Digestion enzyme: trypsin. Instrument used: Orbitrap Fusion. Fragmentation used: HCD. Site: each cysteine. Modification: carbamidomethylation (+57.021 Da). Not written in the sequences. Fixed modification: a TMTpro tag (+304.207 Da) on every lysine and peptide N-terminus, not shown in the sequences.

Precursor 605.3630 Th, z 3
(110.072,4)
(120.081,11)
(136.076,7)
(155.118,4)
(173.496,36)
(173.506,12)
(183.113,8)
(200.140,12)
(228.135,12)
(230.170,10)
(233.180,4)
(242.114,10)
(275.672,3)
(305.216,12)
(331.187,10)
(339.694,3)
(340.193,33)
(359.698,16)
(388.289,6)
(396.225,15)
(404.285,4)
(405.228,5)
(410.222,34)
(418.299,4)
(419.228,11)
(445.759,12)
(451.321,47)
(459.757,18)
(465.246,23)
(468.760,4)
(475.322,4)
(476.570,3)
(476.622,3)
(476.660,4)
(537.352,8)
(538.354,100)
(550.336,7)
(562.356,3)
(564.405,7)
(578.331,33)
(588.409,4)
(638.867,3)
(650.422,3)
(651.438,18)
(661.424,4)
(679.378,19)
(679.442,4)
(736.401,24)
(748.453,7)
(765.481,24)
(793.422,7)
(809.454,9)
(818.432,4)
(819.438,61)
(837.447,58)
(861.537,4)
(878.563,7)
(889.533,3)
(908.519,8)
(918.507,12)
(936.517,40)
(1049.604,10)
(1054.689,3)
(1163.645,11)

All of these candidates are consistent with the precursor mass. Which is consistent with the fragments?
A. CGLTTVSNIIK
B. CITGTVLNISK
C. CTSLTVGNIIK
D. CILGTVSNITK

B, which is CITGTVLNISK.

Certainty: secure, 99%
Annotation: int LN-CO at 200.14; int LN at 228.14; cleaved tag at 305.22; y1 at 451.32; b1 at 465.25; y2 at 538.35; a2 at 550.34; b2 at 578.33; y3 at 651.44; b3 at 679.38; b4 at 736.40; y4-NH3 at 748.45; y4 at 765.48; a5 at 809.45; b5-H2O at 819.44; b5 at 837.45; y5-NH3 at 861.54; y5 at 878.56; a6 at 908.52; b6-H2O at 918.51; b6 at 936.52; b7 at 1049.60; b8 at 1163.65